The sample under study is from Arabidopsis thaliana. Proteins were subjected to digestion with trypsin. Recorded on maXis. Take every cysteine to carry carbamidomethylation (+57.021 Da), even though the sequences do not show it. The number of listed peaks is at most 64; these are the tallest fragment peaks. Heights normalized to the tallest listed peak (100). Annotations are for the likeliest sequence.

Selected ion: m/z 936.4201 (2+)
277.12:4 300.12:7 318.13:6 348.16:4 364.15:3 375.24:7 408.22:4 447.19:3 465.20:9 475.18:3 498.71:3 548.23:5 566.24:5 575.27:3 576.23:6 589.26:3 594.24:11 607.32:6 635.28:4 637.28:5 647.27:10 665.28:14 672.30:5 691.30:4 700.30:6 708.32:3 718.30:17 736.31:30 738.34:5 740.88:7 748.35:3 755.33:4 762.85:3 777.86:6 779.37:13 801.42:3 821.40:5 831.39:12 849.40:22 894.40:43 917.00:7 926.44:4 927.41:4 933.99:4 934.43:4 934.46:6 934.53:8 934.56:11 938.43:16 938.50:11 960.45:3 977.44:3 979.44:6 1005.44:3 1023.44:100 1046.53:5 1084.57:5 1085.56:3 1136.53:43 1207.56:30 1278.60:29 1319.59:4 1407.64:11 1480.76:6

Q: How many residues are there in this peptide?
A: The peptide is 17 residues long.

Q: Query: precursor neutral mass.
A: 1870.826 Da, where the mass equals 2 times (m/z − 1.00728).

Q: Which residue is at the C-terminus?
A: Arginine [R].

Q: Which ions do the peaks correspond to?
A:
y3 375.24
y5 607.32
y7 779.37
y8 894.40
y9 1023.44
y10 1136.53
y11 1207.56
y12 1278.60
y13 1407.64
y14++ 777.86
b3 318.13
b4 465.20
b5 594.24
b6 665.28
b7 736.31
b8 849.40
y9-H2O 1005.44
b3-H2O 300.12
b4-H2O 447.19
b5-H2O 576.23
b6-H2O 647.27
b7-H2O 718.30
b8-H2O 831.39
a5 566.24
a6 637.28
a7 708.32
a8 821.40
p-H2O++ 927.41
internal EF 277.12
internal FEA 348.16
internal SEF 364.15

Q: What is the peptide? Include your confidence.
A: TSEFEAAIEN(deam)GDMTSLR - 99%

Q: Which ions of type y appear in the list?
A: y3, y5, y7, y8, y9, y10, y11, y12, y13 and y14.

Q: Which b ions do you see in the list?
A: b3, b4, b5, b6, b7 and b8.

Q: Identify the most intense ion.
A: At m/z 1023.44: y9, corresponding to the last 9 residues (ENGDMTSLR), charge 1+.